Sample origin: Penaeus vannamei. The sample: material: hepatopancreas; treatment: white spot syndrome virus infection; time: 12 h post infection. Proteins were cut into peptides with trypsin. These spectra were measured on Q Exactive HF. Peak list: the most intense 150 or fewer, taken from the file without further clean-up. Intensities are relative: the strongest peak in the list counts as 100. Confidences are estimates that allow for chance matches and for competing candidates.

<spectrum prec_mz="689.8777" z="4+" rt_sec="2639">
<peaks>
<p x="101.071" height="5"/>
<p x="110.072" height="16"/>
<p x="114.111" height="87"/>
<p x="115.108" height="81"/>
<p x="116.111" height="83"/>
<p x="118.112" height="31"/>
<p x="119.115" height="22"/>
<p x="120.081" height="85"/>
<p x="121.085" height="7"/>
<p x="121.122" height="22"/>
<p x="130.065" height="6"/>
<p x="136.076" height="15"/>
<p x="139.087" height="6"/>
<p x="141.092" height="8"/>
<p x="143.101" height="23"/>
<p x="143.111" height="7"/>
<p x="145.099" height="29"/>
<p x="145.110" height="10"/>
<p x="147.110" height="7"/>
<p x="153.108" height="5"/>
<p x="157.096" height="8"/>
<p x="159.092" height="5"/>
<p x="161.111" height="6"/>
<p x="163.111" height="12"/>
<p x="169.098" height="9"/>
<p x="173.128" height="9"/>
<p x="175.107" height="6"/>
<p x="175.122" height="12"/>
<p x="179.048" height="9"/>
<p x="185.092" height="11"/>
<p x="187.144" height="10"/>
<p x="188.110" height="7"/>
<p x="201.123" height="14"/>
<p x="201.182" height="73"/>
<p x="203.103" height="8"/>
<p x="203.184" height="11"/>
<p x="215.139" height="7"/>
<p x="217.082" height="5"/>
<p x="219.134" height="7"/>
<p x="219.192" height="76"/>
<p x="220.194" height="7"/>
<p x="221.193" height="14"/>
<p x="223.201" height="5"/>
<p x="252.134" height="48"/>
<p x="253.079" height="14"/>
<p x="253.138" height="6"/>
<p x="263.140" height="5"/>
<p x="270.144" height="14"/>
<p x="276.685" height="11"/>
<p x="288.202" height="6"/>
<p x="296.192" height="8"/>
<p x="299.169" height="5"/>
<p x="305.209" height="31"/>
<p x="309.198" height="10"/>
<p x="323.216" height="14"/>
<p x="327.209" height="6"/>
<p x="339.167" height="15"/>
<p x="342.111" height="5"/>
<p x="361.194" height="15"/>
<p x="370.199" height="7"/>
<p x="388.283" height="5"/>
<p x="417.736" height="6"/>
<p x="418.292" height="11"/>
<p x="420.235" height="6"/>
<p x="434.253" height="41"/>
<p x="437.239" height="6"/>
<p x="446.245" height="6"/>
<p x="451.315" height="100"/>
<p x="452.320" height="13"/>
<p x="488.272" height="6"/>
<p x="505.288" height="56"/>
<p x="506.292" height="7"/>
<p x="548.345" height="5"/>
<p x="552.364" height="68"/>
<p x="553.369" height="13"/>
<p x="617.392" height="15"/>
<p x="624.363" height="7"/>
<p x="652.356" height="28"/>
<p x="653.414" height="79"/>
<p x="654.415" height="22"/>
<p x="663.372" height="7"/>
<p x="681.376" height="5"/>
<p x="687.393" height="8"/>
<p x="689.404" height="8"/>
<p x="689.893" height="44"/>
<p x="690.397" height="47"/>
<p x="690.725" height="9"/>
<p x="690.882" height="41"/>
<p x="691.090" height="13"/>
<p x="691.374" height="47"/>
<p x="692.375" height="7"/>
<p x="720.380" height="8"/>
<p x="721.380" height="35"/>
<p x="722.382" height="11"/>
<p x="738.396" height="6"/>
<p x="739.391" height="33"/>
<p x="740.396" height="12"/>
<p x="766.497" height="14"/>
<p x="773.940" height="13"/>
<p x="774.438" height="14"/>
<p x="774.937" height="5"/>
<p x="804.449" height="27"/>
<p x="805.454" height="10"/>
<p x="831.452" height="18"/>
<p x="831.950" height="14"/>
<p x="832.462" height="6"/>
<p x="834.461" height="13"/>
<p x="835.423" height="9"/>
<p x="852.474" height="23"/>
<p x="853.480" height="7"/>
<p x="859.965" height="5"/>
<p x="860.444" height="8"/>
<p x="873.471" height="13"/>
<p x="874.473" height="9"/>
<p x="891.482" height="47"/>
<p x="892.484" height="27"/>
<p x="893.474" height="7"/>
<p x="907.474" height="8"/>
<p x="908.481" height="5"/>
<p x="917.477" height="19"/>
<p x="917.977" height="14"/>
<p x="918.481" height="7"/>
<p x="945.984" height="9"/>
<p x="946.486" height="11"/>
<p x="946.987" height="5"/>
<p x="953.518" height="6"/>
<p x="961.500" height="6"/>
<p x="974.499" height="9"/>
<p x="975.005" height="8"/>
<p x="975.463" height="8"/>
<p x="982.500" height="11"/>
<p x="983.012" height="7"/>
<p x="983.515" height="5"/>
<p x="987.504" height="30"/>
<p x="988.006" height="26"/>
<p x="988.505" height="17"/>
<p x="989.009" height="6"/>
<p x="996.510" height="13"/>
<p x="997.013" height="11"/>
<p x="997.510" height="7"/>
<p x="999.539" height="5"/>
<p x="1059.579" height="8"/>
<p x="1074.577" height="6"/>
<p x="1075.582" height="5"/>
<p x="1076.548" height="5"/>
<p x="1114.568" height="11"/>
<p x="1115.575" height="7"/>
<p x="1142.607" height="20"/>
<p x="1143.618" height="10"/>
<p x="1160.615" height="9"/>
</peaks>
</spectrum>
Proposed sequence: [iTRAQ8plex]-EAFSLFDK[iTRAQ8plex]DGNGTITTK[iTRAQ8plex]
Assignment confidence: 90%
Theoretical neutral mass: 2755.5160 Da; Matched intensity: 44%; Protein: Calmodulin B (CaM, G0YVG2); Taxon: Penaeus vannamei; Precursor neutral mass: 2755.482 Da; Stretches of unproven order: N11-T13
Fragment ions:
ion	m/z
reporter	114.111
reporter	115.108
reporter	116.111
reporter	118.112
reporter	119.115
reporter	121.122
y2^2	276.685
tag ion	305.209
y3^2	327.209
b1	434.253
y1	451.315
y1 M+1	452.320
b2	505.288
b2 M+1	506.292
y2	552.364
y2 M+1	553.369
a3	624.363
b3	652.356
y3	653.414
y3 M+1	654.415
internal-DK[iTRAQ8plex]DG	720.380
b4-H2O	721.380
b4-H2O M+1	722.382
b4	739.391
b4 M+1	740.396
y4	766.497
b8^2	773.940
b8^2 M+1	774.438
b8^2 M+2	774.937
b9^2	831.452
b9^2 M+1	831.950
b5-H2O	834.461
b5	852.474
b5 M+1	853.480
b10^2	859.965
b13-NH3^2	987.504
b13-NH3^2 M+1	988.006
b13-NH3^2 M+2	988.505
b13-NH3^2 M+3	989.009
b6	999.539
b7	1114.568
b7 M+1	1115.575